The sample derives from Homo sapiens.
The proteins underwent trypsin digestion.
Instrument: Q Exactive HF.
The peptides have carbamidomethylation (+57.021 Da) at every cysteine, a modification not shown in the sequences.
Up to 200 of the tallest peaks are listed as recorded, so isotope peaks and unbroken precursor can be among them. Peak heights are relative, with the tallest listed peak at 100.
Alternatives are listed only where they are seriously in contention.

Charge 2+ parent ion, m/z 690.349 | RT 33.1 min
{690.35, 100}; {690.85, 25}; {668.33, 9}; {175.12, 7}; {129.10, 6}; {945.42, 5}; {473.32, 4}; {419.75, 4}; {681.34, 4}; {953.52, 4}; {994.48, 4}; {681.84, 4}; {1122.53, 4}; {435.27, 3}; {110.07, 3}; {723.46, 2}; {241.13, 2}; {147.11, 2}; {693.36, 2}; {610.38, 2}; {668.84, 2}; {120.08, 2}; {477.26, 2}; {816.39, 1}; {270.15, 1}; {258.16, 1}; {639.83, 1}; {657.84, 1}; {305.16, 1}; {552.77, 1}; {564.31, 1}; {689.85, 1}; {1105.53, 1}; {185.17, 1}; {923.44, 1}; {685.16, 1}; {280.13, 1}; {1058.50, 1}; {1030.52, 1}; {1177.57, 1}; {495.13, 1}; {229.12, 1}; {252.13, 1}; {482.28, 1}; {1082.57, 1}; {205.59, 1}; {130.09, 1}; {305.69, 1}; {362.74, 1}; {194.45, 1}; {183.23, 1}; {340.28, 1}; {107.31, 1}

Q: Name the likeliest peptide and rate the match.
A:
  TRQATEEELFR	99%

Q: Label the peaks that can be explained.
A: y1 = 175.12, y3 = 435.27, y4 = 564.31, y5 = 693.36, y7 = 923.44, y8 = 994.48, y9 = 1122.53, y10(2+) = 639.83, b2 = 258.16, b7 = 816.39, b8 = 945.42, b9 = 1058.50, y2-NH3 = 305.16, y9-NH3 = 1105.53, y9-H2O(2+) = 552.77, b2-NH3 = 241.13, precursor-H2O(2+) = 681.34, precursor(2+) = 690.35, immonium F = 120.08, precursor(2+)+i = 690.85